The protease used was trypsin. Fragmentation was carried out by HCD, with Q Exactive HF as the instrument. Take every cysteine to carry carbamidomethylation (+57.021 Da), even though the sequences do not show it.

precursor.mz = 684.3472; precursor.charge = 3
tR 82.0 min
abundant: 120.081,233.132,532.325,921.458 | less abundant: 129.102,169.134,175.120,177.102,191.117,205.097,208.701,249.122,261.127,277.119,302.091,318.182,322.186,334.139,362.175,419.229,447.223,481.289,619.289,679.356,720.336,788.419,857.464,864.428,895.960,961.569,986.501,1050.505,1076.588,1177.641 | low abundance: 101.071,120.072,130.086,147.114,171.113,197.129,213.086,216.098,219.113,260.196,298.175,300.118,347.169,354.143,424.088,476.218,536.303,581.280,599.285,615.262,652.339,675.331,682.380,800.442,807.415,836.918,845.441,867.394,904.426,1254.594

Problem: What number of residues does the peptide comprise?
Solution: Residue count: 18.

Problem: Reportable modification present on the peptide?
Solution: Affirmative: oxidation on M1.

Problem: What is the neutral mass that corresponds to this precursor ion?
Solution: 2050.020 Da [(m/z − 1.00728) × 3].

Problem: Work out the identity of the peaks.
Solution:
  147.114 y1
  260.196 y2
  536.303 y4
  961.569 y8
  481.289 y8²⁺
  1076.588 y9
  1177.641 y10
  682.380 y12²⁺
  788.419 y14²⁺
  845.441 y15²⁺
  895.960 y16²⁺
  261.127 b2
  362.175 b3
  476.218 b4
  129.102 y1-H2O
  130.086 y1-NH3
  836.918 y15-NH3²⁺
  197.129 b2-CH4SO
  298.175 b3-CH4SO
  233.132 a2
  300.118 internal PDS
  615.262 internal PDSVTD
  120.081 imm F

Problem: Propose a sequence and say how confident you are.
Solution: M[+15.9949]LTNPDSVTDPSLKEFIK, almost certain
Looks chimeric with: LGFEGGQM[+15.9949]PLFR, charge 2, m/z 684.34; its peaks: b2 171.113, y1 175.120, b3 318.182, y2 322.186, b4 447.223, y4 532.325, y5 679.356, y6 807.415, y8 921.458, y9 1050.505, y11 1254.594